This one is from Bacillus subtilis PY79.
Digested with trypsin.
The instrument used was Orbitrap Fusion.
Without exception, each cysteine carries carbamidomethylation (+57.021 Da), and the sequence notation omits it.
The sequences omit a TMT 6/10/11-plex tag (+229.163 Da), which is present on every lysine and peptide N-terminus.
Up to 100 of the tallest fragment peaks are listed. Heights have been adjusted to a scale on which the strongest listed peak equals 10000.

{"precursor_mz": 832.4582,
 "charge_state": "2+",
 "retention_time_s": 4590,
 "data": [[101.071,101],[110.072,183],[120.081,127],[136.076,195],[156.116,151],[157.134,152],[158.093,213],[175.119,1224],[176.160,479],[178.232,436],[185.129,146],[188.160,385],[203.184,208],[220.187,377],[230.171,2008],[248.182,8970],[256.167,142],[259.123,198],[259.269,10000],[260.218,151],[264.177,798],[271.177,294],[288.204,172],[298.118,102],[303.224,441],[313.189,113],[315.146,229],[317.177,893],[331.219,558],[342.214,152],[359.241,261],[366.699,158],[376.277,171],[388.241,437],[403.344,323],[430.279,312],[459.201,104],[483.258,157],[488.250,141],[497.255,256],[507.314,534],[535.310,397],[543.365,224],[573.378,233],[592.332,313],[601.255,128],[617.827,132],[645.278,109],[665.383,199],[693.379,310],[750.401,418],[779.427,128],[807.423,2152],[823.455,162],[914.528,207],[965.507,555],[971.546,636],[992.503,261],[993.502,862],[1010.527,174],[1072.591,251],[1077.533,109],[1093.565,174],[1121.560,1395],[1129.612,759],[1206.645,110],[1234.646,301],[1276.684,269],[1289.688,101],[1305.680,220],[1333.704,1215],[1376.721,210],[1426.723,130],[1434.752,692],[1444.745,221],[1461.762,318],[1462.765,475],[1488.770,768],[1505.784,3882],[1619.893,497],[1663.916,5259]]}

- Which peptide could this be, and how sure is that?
  TGFGTGGWQLAALR (99%)

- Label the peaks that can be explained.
  Imm-Q 101.071 | Imm-F 120.081 | y1-NH3 158.093 | y1 175.119 | intact tag 230.171 | int(LAA) 256.167 | y2-NH3 271.177 | y2 288.204 | a1 303.224 | int(QLA) 313.189 | b1 331.219 | y3-NH3 342.214 | y3 359.241 | b2 388.241 | y4 430.279 | a3 507.314 | b3 535.310 | y5 543.365 | b4 592.332 | a5 665.383 | b5 693.379 | b6 750.401 | a7 779.427 | b7 807.423 | precursor-H2O++ 823.455 | y8 914.528 | a8 965.507 | y9 971.546 | b8 993.502 | y10 1072.591 | a9 1093.565 | b9 1121.560 | y11 1129.612 | a10 1206.645 | b10 1234.646 | y12 1276.684 | b11 1305.680 | y13 1333.704 | b12 1376.721 | precursor 1663.916

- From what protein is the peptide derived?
  GMP reductase (guaC, O05269), residues 181 to 194.

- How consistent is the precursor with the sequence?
  The calculated value is m/z 832.4595, and the resulting error is -1.6 ppm.

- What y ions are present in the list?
  y1, y2, y3, y4, y5, y8, y9, y10, y11, y12 and y13.

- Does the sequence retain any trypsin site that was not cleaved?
  It has none.